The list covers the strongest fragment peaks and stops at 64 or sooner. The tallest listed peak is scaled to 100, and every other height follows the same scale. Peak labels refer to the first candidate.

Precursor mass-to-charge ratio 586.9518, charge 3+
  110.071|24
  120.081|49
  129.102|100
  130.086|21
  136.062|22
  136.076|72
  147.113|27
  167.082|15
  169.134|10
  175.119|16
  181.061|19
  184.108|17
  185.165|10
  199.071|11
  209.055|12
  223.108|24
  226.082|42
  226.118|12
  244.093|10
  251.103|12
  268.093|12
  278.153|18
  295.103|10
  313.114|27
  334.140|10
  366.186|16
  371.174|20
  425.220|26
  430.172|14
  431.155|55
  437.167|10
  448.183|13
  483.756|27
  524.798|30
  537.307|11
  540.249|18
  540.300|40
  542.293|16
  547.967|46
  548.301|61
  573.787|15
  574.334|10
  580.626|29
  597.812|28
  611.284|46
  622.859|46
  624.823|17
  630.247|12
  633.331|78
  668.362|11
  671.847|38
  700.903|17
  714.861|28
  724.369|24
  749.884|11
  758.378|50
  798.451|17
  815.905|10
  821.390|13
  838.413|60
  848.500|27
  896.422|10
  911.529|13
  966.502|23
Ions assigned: {"147.113": "y(1)", "278.153": "y(2)", "425.220": "y(3)", "540.249": "y(4)", "611.284": "y(5)", "724.369": "y(6)", "838.413": "y(7)", "966.502": "y(8)", "483.756": "y(8) 2+", "540.300": "y(9) 2+", "597.812": "y(10) 2+", "633.331": "y(11) 2+", "714.861": "y(12) 2+", "758.378": "y(13) 2+", "244.093": "b(2)", "129.102": "y(1)-H2O", "130.086": "y(1)-NH3", "821.390": "y(7)-NH3", "624.823": "y(11)-NH3 2+", "226.082": "b(2)-H2O", "313.114": "b(3)-H2O", "223.108": "int SY-CO", "251.103": "int SY", "334.140": "int ADF", "437.167": "int SYAD", "120.081": "imm(F)", "136.076": "imm(Y)"}
Potential peptides:
1. ENSYADIKNLADFMK | confident
Mass error: +2.3 ppm
Explained intensity: 55%
Bonds covered: 13 of 14
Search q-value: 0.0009
Source protein: Outer membrane porin F (oprF, P13794)
Measured neutral mass: 1757.834 Da

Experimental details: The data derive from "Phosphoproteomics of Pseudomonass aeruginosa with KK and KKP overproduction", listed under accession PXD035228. Material from Pseudomonas aeruginosa PAO1 was analysed. Experimental condition: strain: PAO1; genotype: overexpression of pfkA-pfkB-pfpC (KKP) from pHERD20T; treatment: L-arabinose induction; medium: LB with ampicillin. The protease here was trypsin. Peptides were fragmented with HCD and the spectra were recorded on Q Exactive HF.